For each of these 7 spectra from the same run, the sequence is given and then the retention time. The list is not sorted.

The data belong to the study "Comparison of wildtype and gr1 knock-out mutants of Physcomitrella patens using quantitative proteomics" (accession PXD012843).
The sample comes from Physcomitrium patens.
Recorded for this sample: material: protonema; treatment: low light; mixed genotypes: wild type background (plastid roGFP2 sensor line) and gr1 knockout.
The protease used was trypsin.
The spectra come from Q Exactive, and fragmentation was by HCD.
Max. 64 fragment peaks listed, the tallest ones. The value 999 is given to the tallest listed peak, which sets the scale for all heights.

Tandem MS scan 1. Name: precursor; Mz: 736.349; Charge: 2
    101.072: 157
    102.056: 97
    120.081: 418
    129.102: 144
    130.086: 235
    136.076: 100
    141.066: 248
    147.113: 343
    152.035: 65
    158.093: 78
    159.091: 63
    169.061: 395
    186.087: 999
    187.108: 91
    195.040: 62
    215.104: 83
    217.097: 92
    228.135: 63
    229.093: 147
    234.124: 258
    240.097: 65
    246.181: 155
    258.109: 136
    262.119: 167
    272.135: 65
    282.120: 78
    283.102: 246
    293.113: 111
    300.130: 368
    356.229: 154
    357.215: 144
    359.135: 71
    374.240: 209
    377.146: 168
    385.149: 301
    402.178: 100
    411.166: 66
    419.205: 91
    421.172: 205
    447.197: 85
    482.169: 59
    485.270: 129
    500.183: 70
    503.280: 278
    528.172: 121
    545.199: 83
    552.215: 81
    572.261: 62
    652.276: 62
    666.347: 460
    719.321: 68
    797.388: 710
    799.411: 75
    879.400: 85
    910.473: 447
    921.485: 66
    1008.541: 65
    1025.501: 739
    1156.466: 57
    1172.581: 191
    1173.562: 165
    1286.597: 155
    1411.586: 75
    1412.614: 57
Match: ANNFDLMYEQVK
P(correct): 99%
Matched peaks: {"101.072": "Q immonium", "102.056": "E immonium", "120.081": "F immonium", "129.102": "y1-18", "130.086": "y1-17", "136.076": "Y immonium", "147.113": "y1", "158.093": "a2", "169.061": "b2-17", "186.087": "b2", "228.135": "internal QV", "229.093": "internal NN", "234.124": "internal NF-28", "240.097": "internal EQ-18", "246.181": "y2", "258.109": "internal EQ", "262.119": "internal NF", "272.135": "a3", "282.120": "b3-18", "283.102": "b3-17", "293.113": "internal YE", "300.130": "b3", "356.229": "y3-18", "357.215": "y3-17", "374.240": "y3", "377.146": "internal NFD", "419.205": "a4", "421.172": "internal YEQ", "447.197": "b4", "485.270": "y4-18", "503.280": "y4", "545.199": "b5-17", "552.215": "internal MYEQ", "666.347": "y5", "797.388": "y6", "910.473": "y7", "1025.501": "y8", "1172.581": "y9", "1286.597": "y10"}
Eluted at 133.0 min

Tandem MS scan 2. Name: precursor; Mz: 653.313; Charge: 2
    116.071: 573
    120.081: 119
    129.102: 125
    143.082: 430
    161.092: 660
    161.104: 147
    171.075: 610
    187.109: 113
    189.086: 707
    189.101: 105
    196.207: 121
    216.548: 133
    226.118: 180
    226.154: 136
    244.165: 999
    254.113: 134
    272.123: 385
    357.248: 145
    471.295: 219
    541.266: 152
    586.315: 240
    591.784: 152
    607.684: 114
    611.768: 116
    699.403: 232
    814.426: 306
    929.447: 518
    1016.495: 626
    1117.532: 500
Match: STTSDDLDNLPK
P(correct): 99%
Matched peaks: {"129.102": "y1-18", "161.092": "a2", "171.075": "b2-18", "189.086": "b2", "226.154": "y2-18", "244.165": "y2", "272.123": "b3-18", "357.248": "y3", "471.295": "y4", "586.315": "y5", "699.403": "y6", "814.426": "y7", "929.447": "y8", "1016.495": "y9", "1117.532": "y10"}
Eluted at 90.7 min

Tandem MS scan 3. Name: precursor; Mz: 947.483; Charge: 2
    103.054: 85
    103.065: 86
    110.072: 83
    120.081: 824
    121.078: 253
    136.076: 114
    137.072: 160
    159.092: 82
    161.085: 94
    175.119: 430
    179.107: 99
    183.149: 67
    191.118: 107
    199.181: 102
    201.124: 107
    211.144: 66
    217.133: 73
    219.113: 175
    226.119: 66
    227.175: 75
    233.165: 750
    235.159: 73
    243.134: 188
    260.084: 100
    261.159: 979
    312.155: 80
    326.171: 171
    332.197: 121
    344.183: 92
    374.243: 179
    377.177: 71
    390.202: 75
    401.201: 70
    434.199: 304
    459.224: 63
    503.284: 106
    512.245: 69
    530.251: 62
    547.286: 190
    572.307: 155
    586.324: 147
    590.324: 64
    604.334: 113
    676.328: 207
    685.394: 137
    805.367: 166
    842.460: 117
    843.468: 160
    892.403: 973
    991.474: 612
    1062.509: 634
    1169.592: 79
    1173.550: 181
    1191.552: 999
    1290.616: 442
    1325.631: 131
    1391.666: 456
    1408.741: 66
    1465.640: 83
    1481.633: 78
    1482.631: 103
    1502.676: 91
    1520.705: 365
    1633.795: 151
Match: FLIETVEAVSEEIGSDR
P(correct): 90%
Matched peaks: {"120.081": "F immonium", "175.119": "y1", "199.181": "internal LI-28", "201.124": "internal TV", "227.175": "internal LI", "233.165": "a2", "243.134": "internal IE", "261.159": "b2", "326.171": "internal IET-18", "344.183": "internal IET", "374.243": "b3", "377.177": "y3", "401.201": "internal TVEA", "434.199": "y4", "503.284": "b4", "530.251": "y5-17", "547.286": "y5", "586.324": "b5-18", "604.334": "b5", "676.328": "y6", "685.394": "b6-18", "805.367": "y7", "892.403": "y8", "991.474": "y9", "1062.509": "y10", "1173.550": "y11-18", "1191.552": "y11", "1290.616": "y12", "1391.666": "y13", "1520.705": "y14", "1633.795": "y15"}
Eluted at 175.3 min

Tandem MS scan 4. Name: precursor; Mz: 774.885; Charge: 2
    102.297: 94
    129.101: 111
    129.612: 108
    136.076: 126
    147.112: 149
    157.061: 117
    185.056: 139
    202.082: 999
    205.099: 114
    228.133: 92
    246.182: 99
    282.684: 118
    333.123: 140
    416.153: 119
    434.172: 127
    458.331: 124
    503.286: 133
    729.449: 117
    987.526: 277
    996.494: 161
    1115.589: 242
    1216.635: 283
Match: SNMTQEEAEALVVK
P(correct): 99%
Matched peaks: {"129.101": "y1-18", "147.112": "y1", "185.056": "b2-17", "202.082": "b2", "246.182": "y2", "333.123": "b3", "416.153": "b4-18", "434.172": "b4", "458.331": "y4", "729.449": "y7", "987.526": "y9", "1115.589": "y10", "1216.635": "y11"}
Eluted at 118.5 min

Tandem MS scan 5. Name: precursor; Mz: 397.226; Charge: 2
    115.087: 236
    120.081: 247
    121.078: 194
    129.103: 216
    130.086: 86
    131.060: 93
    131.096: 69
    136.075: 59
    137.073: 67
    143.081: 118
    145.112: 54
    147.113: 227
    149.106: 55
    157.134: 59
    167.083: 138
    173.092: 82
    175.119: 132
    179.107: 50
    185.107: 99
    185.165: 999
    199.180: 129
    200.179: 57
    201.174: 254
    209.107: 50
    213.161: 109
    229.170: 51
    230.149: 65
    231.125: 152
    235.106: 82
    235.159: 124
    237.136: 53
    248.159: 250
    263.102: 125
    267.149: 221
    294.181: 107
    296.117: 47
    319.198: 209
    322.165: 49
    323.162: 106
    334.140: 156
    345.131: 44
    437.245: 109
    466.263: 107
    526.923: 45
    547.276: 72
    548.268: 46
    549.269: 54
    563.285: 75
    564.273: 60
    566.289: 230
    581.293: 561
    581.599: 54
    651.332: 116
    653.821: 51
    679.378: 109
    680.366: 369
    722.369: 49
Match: LVDFATK
P(correct): 99%
Matched peaks: {"120.081": "F immonium", "129.103": "y1-18", "130.086": "y1-17", "147.113": "y1", "173.092": "internal AT", "185.165": "a2", "213.161": "b2", "230.149": "y2-18", "235.106": "internal DF-28", "248.159": "y2", "263.102": "internal DF", "319.198": "y3", "334.140": "internal DFA", "466.263": "y4", "563.285": "y5-18", "564.273": "y5-17", "581.293": "y5", "680.366": "y6"}
Eluted at 77.6 min

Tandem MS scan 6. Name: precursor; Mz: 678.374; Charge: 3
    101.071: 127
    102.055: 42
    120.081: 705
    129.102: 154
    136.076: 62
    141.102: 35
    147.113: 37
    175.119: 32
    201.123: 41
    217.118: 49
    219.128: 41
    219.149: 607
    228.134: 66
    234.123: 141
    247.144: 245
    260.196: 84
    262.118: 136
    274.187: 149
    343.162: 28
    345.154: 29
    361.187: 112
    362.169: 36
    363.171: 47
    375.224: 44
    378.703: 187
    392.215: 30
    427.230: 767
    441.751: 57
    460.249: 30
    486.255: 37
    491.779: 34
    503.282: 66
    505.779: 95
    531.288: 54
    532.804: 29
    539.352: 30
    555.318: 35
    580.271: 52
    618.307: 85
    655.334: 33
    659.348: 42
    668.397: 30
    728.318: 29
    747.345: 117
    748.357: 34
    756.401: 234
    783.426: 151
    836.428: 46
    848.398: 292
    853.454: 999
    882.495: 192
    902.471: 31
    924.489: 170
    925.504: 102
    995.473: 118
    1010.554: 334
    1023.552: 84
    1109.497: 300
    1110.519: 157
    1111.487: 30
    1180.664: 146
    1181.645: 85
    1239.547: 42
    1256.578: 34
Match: KPLSIEDVQVAPPQAGEVR
P(correct): 99%
Matched peaks: {"101.071": "Q immonium", "102.055": "E immonium", "175.119": "y1", "201.123": "internal LS", "228.134": "internal VQ", "274.187": "y2", "343.162": "internal DVQ", "378.703": "y7(2+)", "392.215": "b7(2+)", "427.230": "y8(2+)", "441.751": "b8(2+)", "460.249": "y4", "503.282": "y10-18(2+)", "505.779": "b9(2+)", "531.288": "y5", "539.352": "b5", "555.318": "b10(2+)", "580.271": "internal PPQAGE", "655.334": "internal PLSIED", "659.348": "y6", "668.397": "b6", "756.401": "y7", "783.426": "b7", "836.428": "y8-17", "853.454": "y8", "882.495": "b8", "924.489": "y9", "1010.554": "b9", "1023.552": "y10", "1180.664": "b11"}
Eluted at 127.2 min

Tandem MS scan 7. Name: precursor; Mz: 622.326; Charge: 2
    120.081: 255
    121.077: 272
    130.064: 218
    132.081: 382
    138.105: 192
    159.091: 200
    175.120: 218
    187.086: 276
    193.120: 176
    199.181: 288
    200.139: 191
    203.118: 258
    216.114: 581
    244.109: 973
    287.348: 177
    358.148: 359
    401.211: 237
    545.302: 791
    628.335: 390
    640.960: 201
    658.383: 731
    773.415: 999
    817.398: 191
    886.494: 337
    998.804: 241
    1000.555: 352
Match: GWNLDLGELAR
P(correct): 99%
Matched peaks: {"159.091": "W immonium", "175.120": "y1", "216.114": "a2", "244.109": "b2", "358.148": "b3", "545.302": "y5", "658.383": "y6", "773.415": "y7", "886.494": "y8", "1000.555": "y9"}
Eluted at 157.5 min